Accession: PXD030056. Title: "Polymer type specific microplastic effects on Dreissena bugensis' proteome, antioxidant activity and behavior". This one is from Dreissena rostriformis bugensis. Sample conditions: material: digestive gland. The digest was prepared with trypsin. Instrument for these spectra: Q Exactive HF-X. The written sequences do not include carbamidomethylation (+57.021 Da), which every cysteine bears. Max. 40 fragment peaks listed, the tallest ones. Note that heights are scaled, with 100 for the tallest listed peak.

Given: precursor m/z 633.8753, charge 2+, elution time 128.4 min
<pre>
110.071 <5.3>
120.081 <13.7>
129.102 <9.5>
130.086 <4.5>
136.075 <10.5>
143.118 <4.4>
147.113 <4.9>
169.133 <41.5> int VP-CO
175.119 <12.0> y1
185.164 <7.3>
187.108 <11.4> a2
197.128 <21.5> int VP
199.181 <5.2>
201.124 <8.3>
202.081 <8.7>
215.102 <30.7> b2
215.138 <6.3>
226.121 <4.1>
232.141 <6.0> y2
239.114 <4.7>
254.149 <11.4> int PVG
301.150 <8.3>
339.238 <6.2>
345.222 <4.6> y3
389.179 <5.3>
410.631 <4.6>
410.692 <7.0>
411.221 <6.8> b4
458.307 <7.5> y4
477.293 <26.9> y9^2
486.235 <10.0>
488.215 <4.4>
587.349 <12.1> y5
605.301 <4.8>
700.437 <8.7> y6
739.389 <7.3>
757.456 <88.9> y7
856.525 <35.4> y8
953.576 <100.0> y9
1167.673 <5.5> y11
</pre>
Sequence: VDVPVGLELLGR
Confidence: very high, 99%
Alternative assignments: none close
Chemical formula: C57H99N15O17
Precursor mass error: +1.3 ppm
Cleavages seen: 11 of 11
Measured neutral mass: 1265.736 Da